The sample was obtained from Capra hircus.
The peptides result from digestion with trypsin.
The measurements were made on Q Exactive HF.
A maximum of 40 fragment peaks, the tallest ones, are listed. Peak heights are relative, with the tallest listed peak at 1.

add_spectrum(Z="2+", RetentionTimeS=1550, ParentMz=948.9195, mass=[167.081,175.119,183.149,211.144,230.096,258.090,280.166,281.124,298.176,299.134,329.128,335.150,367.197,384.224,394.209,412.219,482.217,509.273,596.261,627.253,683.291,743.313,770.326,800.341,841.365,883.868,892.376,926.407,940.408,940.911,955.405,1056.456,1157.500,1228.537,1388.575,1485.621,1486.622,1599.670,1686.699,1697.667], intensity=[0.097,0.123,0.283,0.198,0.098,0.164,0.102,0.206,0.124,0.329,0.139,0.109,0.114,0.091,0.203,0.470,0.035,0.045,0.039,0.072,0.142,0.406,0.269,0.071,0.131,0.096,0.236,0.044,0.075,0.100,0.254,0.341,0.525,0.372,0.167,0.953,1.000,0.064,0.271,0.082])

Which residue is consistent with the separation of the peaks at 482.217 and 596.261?
Between the peaks lies a gap of 114.044, matching asparagine (N), for which the residue mass is 114.043.

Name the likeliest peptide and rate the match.
LPSNPC[Carbamidomethyl]ATTNASSNFC[Carbamidomethyl]R
Certainty: very strong
Competing matches: none close

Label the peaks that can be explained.
y13 isotope	1486.622
y13	1485.621
y10	1157.500
b4	412.219
y13 2+	743.313
y11	1228.537
y9	1056.456
int PSN	299.134
a2	183.149
y15	1686.699
y6	770.326
y8	955.405
y16 2+	892.376
int PSN-H2O	281.124
b4-H2O	394.209
b2	211.144
y12	1388.575
int PC[Carbamidomethyl]	258.090
y5	683.291
int PC[Carbamidomethyl]A	329.128
y7	841.365
b3	298.176
y1	175.119
y2	335.150
b3-H2O	280.166
precursor-NH3 2+ isotope	940.911
int PC[Carbamidomethyl]-CO	230.096
y16-NH3 2+	883.868
a4	384.224
precursor-NH3 2+	940.408
int PSNPC[Carbamidomethyl]A	627.253
y14 2+	800.341
y14	1599.670
b5	509.273
y4	596.261
y3	482.217

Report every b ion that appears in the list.
b2, b3, b4 and b5.

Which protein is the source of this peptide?
IF rod domain-containing protein (LOC102176457, A0A452F292), residues 367 to 383.